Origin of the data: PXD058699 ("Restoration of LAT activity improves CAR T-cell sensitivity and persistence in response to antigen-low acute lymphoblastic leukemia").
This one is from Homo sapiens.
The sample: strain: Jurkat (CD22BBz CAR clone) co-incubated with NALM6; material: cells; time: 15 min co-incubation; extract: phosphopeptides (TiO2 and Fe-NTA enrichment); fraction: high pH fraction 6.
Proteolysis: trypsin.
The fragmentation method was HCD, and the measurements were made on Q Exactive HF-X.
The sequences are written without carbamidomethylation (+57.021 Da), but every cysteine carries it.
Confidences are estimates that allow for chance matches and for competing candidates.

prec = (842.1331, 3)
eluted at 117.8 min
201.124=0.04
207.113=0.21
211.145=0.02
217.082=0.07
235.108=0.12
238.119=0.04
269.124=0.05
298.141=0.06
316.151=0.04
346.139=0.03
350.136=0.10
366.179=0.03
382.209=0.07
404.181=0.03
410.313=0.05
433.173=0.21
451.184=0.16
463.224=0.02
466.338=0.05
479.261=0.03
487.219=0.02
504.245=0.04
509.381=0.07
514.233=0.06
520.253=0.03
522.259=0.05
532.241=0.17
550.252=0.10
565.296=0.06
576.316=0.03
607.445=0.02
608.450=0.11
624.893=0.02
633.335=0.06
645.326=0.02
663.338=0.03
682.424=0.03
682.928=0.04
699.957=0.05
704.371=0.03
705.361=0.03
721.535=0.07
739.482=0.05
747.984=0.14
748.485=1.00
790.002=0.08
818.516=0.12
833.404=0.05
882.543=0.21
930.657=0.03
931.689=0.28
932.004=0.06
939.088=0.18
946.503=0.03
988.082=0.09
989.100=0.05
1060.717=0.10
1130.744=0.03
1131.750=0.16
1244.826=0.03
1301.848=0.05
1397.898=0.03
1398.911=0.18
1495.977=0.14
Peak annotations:
* 410.313 = y3
* 509.381 = y4
* 608.450 = y5
* 721.535 = y6
* 466.338 = y8 2+
* 1060.717 = y9
* 1131.750 = y10
* 1244.826 = y11
* 1301.848 = y12
* 1398.911 = y13
* 699.957 = y13 2+
* 748.485 = y14 2+
* 988.082 = y19 2+
* 235.108 = b2
* 350.136 = b3
* 451.184 = b4
* 550.252 = b5
* 663.338 = b6
* 739.482 = y14-H2O 2+
* 790.002 = y15-H3PO4 2+
* 818.516 = y16-H3PO4 2+
* 882.543 = y18-H3PO4 2+
* 939.088 = y19-H3PO4 2+
* 433.173 = b4-H2O
* 532.241 = b5-H2O
* 645.326 = b6-H2O
* 207.113 = a2
* 522.259 = a5
* 201.124 = int. TV
* 211.145 = int. PL
* 217.082 = int. DT
* 298.141 = int. AEP
* 316.151 = int. DTV
* 565.296 = int. PPGLAE
Candidates:
#1 SFDTVIGAGT[+79.9663]PPGLAEPLLVVR[+6.0201]PK[+4.0251]	99%
Formula: C106[13C]6H181[2H]4N28O35P | Error: +1.1 ppm | Matched intensity: 73% | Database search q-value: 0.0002 | Protein match: Pecanex-like protein 3 (PCNX3, Q9H6A9) | Position in protein: 361-384 | Organism: Homo sapiens | Neutral mass: 2523.377 Da | Order not shown by the fragments: S1-F2, G7-T10, P17-L18, R22-K24